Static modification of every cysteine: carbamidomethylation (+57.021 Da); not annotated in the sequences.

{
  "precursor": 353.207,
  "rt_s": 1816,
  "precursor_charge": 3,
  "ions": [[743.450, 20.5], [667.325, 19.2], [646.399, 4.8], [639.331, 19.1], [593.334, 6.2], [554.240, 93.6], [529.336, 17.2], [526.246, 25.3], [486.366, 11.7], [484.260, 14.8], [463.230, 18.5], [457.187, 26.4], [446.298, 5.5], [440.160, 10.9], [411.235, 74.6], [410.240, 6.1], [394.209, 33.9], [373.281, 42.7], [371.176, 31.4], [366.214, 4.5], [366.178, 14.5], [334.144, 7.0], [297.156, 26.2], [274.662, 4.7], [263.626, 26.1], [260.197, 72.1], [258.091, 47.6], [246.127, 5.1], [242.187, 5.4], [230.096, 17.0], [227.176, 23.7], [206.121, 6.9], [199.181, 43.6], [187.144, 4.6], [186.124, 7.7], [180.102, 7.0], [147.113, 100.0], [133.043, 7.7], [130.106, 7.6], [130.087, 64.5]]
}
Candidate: EGKPCIIIK (prob. 99%)
Modifications: only the fixed ones | Formula: C47H84N12O13S | Calculated mass: 1056.6002 Da | Explained intensity: 70% | Measured neutral mass: 1056.599 Da | Order not fixed by the main ion series: E1-K3
Fragment assignments:
  147.113 y1 +K
  260.197 y2 +I
  373.281 y3 +I
  187.144 y3 2+
  486.366 y4 +I
  646.399 y5 +C
  743.450 y6 +P
  130.087 y1-NH3
  242.187 y2-H2O
  297.156 b3-H2O
  394.209 b4-H2O
  554.240 b5-H2O
  667.325 b6-H2O
  186.124 int GK
  199.181 int II-CO
  227.176 int II
  230.096 int PC-CO
  258.091 int PC
  371.176 int PCI
  484.260 int PCII
  133.043 imm C(cam)

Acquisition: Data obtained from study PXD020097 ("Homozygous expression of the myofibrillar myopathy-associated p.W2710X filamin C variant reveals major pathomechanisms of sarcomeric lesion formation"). The sample was obtained from Mus musculus. Laser microdissection of type I and II soleus fiber sarcoplasm; formic acid lysis, reduction/alkylation, tryptic digestion; ~200 ng peptides on UltiMate 3000 nano LC coupled to Q Exactive, label-free DDA; Mascot search, spectral counting. Cleaved with trypsin. Instrument: Q Exactive.